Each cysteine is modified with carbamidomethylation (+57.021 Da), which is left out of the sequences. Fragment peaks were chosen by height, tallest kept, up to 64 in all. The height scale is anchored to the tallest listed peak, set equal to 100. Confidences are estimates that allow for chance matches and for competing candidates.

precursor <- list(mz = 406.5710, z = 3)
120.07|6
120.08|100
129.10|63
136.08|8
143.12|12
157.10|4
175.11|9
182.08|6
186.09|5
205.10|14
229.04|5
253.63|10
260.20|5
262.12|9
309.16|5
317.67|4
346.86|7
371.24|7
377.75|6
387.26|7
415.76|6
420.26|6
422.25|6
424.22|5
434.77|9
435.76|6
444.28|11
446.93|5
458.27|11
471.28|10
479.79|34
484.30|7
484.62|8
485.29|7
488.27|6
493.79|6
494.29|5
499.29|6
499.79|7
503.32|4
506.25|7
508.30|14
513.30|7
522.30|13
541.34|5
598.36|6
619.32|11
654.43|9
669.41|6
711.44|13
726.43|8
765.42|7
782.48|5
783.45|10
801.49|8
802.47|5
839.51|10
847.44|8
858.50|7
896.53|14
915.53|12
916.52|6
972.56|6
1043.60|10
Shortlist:
1) KGGKIGLFGGAGVG: near certain
Modifications: none
Formula: C55H92N16O15
Mass error: -1.3 ppm
Intensity explained: 33%
Cleavages seen: 7 of 13
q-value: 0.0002
Source protein: ATP synthase F(1) complex subunit beta, mitochondrial (ATP5F1B, P06576)
Residues: 198-211
Taxon: Homo sapiens
Assignments:
120.07|6 ?
120.08|100 Imm-F
129.10|63 ?
136.08|8 ?
143.12|12 ?
157.10|4 y2-H2O+
175.11|9 y2+
182.08|6 ?
186.09|5 int(GGA)
205.10|14 ?
229.04|5 ?
253.63|10 ?
260.20|5 ?
262.12|9 int(FGG)
309.16|5 ?
317.67|4 ?
346.86|7 ?
371.24|7 b4+
377.75|6 ?
387.26|7 ?
415.76|6 ?
420.26|6 ?
422.25|6 ?
424.22|5 ?
434.77|9 ?
435.76|6 ?
444.28|11 ?
446.93|5 ?
458.27|11 b10++
471.28|10 ?
479.79|34 ?
484.30|7 ?
484.62|8 ?
485.29|7 ?
488.27|6 ?
493.79|6 b11++
494.29|5 ?
499.29|6 ?
499.79|7 ?
503.32|4 ?
506.25|7 ?
508.30|14 ?
513.30|7 b12-H2O++
522.30|13 b12++
541.34|5 b6+
598.36|6 ?
619.32|11 ?
654.43|9 b7+
669.41|6 ?
711.44|13 ?
726.43|8 ?
765.42|7 ?
782.48|5 ?
783.45|10 ?
801.49|8 b8+
802.47|5 ?
839.51|10 ?
847.44|8 ?
858.50|7 ?
896.53|14 ?
915.53|12 b10+
916.52|6 ?
972.56|6 ?
1043.60|10 b12+

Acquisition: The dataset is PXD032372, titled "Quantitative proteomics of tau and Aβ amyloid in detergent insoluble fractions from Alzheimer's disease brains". The specimen is from Homo sapiens. Conditions of this sample: material: frontal cortex; clinical group: Alzheimer's disease. Enzyme used for proteolysis: Lys-N. The fragmentation method was HCD, and the measurements were made on Orbitrap Eclipse.